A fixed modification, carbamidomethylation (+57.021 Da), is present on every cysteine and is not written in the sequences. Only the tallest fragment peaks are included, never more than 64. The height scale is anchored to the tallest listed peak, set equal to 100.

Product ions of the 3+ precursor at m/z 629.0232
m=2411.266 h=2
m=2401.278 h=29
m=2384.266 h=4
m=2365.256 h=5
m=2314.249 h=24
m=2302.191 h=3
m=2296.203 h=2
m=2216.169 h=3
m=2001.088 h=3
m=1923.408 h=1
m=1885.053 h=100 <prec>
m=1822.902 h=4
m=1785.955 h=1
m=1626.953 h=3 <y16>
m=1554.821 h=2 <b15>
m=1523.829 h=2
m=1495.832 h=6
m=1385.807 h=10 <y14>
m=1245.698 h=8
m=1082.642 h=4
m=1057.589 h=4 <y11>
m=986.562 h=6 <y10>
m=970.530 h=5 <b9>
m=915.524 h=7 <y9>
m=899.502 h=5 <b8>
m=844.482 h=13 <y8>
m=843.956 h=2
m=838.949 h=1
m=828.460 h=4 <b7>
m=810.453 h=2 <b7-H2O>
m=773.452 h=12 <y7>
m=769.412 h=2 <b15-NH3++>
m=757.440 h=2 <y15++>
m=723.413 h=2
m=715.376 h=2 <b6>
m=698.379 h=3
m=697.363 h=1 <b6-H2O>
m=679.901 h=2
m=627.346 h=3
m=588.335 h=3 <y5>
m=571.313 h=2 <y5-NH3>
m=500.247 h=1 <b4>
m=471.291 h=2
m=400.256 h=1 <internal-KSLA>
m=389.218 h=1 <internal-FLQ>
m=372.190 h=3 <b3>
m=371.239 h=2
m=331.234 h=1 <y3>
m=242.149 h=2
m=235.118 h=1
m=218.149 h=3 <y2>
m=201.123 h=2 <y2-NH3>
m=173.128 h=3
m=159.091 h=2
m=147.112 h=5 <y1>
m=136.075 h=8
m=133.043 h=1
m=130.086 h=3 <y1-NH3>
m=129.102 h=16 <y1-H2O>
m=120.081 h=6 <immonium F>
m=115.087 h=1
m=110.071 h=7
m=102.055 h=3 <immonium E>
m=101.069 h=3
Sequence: (pyro)-QFLQKSLAAAAGKQELAK
Probability correct: 0.99
Other possibilities: none
Modifications: cyclisation to pyroglutamate on the N-terminus; Molecular formula: C85H141N23O25; Monoisotopic mass: 1884.0469 Da; Organism: Homo sapiens

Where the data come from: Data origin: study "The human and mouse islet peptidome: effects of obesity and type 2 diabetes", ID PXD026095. Species in the dataset: Homo sapiens and Mus musculus. The analysis was done without digesting the sample with a protease. Tandem mass spectra were obtained on Q Exactive.